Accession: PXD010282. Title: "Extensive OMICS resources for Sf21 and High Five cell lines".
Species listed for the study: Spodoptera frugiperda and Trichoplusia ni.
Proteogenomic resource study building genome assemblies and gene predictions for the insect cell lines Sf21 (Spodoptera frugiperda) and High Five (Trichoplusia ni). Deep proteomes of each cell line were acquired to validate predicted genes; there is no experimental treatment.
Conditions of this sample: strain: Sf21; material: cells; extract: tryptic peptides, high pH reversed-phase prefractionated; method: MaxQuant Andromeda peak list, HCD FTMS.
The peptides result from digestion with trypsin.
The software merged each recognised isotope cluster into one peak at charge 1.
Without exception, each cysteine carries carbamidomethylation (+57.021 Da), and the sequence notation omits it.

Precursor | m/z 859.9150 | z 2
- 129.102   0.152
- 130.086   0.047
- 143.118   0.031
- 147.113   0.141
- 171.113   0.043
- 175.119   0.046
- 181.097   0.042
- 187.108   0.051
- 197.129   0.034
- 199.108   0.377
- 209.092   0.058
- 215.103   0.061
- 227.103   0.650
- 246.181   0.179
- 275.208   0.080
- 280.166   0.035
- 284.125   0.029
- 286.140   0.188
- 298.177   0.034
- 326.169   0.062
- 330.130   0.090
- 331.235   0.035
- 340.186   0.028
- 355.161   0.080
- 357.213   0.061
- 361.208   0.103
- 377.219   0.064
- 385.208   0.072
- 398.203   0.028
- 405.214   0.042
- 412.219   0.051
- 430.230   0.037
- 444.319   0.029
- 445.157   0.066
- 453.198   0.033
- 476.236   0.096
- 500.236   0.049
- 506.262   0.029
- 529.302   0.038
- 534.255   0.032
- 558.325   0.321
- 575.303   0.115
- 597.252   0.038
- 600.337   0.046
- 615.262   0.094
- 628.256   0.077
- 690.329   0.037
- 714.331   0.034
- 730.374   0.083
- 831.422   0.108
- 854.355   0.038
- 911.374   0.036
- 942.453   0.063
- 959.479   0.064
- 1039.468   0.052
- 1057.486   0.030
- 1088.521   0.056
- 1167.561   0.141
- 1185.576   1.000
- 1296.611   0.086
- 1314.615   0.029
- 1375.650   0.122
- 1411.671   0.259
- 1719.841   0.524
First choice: (-17.03)-QPVPEPEQTGDGPEKK (prob. 99%)
Modified residues: cyclisation to pyroglutamate on the N-terminus | Precursor mass error: -0.3 ppm | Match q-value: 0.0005 | Observed mass: 1717.815 Da
Fragment assignments: y1 (147.113) | y2 (275.208) | y5 (558.325) | y7 (730.374) | y8 (831.422) | y9 (959.479) | y10 (1088.521) | y11 (1185.576) | y12 (1314.615) | y13 (1411.671) | b2 (209.092) | b4 (405.214) | b5 (534.255) | y1-H2O (129.102) | y1-NH3 (130.086) | y9-NH3 (942.453) | y11-H2O (1167.561) | y12-H2O (1296.611) | a2 (181.097) | a3 (280.166) | a4 (377.219) | a5 (506.262) | int. GPE (284.125) | int. VPE (326.169) | int. PEQ (355.161) | int. GPEK (412.219) | int. PEPE (453.198) | int. PEQTGD (628.256)